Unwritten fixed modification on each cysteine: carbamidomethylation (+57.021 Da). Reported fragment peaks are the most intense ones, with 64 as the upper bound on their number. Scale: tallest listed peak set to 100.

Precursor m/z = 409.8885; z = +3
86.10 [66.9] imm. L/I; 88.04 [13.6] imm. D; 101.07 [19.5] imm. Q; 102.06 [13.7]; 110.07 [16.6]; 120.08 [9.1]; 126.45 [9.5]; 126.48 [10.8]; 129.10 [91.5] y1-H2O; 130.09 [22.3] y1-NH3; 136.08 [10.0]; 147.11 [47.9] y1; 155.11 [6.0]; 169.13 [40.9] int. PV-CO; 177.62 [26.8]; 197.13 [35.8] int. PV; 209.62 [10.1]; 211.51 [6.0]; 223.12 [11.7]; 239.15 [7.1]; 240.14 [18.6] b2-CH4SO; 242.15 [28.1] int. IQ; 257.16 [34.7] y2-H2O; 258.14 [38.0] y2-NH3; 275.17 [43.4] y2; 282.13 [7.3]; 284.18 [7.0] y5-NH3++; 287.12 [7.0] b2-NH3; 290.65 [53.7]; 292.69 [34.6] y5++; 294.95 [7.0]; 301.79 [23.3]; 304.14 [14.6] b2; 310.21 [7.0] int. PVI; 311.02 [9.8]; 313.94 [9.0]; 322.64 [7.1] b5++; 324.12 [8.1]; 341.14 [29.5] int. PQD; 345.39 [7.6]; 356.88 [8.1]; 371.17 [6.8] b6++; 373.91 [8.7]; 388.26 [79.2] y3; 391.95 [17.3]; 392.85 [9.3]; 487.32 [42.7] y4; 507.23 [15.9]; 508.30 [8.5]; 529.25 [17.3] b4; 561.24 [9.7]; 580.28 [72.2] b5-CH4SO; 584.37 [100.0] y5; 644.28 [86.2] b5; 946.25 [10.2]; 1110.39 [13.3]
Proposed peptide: M(+15.99)RPQDPVIQK - 99%
PTMs: oxidation on M1 | Formula: C52H90N16O16S | Monoisotopic mass: 1226.6441 Da | Precursor mass error: -0.4 ppm | Explained intensity: 74% | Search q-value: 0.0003 | Protein: hydroxyacylglutathione hydrolase (SMACR_02597, A0A8S9A722) | Peptide ends: one end was not made by the enzyme | Stretches of unproven order: M1-R2, P3-Q4

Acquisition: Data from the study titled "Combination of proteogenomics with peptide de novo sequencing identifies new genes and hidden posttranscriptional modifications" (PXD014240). Organism(s): Sordaria macrospora. Sample conditions: strain: R19027 (wild type); genotype: wild type; genome: PRJNA391581; material: mycelium; time: 7 days; medium: BMM liquid medium; method: trypsin digestion, pH 8. Peptides were produced with trypsin as the protease.